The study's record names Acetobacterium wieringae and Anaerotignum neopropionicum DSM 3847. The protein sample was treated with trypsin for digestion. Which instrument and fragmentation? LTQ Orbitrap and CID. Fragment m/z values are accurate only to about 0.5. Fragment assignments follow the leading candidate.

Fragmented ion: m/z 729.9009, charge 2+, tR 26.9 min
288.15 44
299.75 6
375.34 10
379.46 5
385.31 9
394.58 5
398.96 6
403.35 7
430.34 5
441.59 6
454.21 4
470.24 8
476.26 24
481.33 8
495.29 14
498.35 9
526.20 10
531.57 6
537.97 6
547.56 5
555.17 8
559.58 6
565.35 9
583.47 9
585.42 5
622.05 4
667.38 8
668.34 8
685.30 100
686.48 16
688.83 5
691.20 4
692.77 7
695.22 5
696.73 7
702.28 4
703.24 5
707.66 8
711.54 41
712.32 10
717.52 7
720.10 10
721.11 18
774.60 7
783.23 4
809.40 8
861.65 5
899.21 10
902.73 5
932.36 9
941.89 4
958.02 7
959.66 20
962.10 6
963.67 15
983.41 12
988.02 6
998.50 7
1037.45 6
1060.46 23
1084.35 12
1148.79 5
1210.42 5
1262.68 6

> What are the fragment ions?
ion	m/z
y2	288.15
y3	375.34
y4	476.26
y6	703.24
y7	774.60
y9	959.66
y10	1060.46
b7	685.30
b10	983.41
b11	1084.35
b7-H2O	667.38
b7-NH3	668.34
parent-H2O++	721.11
b7 M+1	686.48

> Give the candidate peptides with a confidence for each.
ADIVTGQANITSIR, 0.99

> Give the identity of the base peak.
For m/z 685.30, the assignment is b7: the first 7 residues (ADIVTGQ), charge 1+.